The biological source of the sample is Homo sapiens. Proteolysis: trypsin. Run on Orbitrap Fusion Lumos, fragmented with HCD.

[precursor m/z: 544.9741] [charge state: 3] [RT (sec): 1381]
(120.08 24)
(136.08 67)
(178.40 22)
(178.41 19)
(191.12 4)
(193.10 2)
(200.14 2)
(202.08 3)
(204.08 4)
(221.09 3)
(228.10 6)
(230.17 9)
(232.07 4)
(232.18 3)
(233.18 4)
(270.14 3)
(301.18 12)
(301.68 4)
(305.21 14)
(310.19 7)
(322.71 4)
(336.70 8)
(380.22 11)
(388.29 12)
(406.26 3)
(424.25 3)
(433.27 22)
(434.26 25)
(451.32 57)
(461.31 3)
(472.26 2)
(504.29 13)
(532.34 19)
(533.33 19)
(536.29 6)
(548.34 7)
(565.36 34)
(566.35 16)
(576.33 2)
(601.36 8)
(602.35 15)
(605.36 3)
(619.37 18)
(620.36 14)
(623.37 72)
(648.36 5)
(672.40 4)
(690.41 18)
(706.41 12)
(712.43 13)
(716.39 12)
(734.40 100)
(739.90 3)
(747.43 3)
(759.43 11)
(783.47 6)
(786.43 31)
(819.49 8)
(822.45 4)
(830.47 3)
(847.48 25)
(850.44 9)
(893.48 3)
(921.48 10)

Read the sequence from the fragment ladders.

The neutral mass calculated from the precursor m/z 544.9741 and charge 3+ is 1631.900 Da.

y series (read from the C-terminus; start 19.018, water plus a proton):
y1 451.32: +432.30 = K(+304.21)
y2 566.35: +115.03 = D
y3 623.37: +57.02 = G
y4 786.43: +163.06 = Y
Last y -> MH+ (whole peptide): 846.48 = a gap (residues unknown)

Series: b; read from: N-terminus; start: a proton (1.007):
b1 434.26: +433.25 = E with the terminal +304.21
b2 533.33: +99.07 = V
b3 620.36: +87.03 = S
b4 734.40: +114.04 = N
b5 847.48: +113.08 = L/I

The spectrum is assigned to [TMTpro]-EVSNIYGDK[TMTpro], calculated mass 1631.902 Da. Note that the steps do not separate L from I.

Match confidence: 99%
Ions assigned: Imm-Y = 136.08 | int. YG-28 = 193.10 | int. SN = 202.08 | int. YG = 221.09 | intact tag = 305.21 | a1 = 406.26 | b1 = 434.26 | y1 = 451.32 | b2 = 533.33 | y2-18 = 548.34 | y2 = 566.35 | b3-18 = 602.35 | y3-18 = 605.36 | b3 = 620.36 | y3 = 623.37 | a4 = 706.41 | b4-18 = 716.39 | b4 = 734.40 | y4 = 786.43 | a5 = 819.49 | b5-17 = 830.47 | b5 = 847.48